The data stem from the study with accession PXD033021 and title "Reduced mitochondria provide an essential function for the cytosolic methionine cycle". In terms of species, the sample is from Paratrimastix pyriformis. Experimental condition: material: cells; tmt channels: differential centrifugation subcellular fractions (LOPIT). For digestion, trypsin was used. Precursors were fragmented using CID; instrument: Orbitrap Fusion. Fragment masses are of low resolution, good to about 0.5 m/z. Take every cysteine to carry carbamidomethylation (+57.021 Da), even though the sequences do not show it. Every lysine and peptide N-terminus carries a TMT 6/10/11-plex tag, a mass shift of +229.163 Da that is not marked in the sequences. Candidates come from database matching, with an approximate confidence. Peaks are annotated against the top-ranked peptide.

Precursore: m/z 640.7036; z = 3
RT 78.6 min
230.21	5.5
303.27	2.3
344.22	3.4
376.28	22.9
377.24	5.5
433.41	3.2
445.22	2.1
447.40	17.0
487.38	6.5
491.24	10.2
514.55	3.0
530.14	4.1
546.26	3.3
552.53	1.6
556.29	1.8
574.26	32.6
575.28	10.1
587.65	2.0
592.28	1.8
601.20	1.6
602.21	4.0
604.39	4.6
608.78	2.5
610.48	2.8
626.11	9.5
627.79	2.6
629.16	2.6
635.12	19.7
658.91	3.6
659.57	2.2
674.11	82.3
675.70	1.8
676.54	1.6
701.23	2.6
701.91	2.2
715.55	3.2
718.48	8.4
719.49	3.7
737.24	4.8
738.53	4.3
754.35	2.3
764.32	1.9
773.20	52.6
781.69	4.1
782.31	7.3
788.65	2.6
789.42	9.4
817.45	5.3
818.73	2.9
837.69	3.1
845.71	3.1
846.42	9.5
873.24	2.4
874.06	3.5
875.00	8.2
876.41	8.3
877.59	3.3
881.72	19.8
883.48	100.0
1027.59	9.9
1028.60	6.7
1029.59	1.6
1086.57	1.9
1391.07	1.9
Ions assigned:
y9^2 674.11
b11^2 773.20
b3 574.26
y1 376.28
b5^2 447.40
y2 491.24
b3 13C 575.28
y7 1027.59
y11^2 789.42
y4 718.48
b5-17 876.41
y7 13C 1028.60
y1 13C 377.24
y5 817.45
b4 737.24
y3 604.39
y10^2 738.53
y4 13C 719.49
b9^2 658.91
b1 344.22
b5-17 13C 877.59
a3 546.26
b10^2 715.55
y7^2 514.55
b2 445.22
Likeliest peptide: NTEYRPIVNIDK
Confidence: secure, 99%
Competing matches: none in contention
Mods: only the fixed ones
Elemental formula: C80[13C]8H144N20[15N]2O25
Calculated monoisotopic mass: 1919.0882 Da
Share of listed intensity explained: 55%
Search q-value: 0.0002
Organism: Paratrimastix pyriformis